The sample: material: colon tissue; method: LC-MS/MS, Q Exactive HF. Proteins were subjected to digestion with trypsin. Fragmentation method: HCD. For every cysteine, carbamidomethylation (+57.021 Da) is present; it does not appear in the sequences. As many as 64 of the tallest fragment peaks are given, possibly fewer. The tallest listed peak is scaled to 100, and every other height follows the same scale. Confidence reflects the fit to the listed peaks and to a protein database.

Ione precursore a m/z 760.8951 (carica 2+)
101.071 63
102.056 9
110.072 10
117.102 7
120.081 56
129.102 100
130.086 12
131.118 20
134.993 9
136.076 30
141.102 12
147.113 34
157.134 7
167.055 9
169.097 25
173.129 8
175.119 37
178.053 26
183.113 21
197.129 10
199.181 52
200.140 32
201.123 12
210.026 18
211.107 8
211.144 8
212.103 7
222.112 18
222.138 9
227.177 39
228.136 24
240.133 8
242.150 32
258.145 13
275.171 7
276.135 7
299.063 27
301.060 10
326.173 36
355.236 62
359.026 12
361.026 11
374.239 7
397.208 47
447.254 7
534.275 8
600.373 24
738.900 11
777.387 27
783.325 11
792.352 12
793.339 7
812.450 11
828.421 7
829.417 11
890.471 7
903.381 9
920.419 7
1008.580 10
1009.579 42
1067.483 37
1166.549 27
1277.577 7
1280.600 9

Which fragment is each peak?
101.071	imm. Q
102.056	imm. E
120.081	imm. F
129.102	y1-H2O+
130.086	y1-NH3+
147.113	y1+
199.181	a2+
227.177	b2+
258.145	y2-NH3+
275.171	y2+
355.236	b3+
374.239	y3+
534.275	y4+
792.352	y6+
903.381	y7-NH3+
920.419	y7+
1067.483	y8+
1166.549	y9+
1277.577	y10-NH3+

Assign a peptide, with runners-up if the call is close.
- LLQVFQEECVQK, 99%

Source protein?
Inhibitor of nuclear factor kappa-B kinase subunit epsilon (IKBKE, Q14164), residues 588 to 599.

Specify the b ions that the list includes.
b2 and b3.

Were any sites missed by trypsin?
Missed cleavages: none.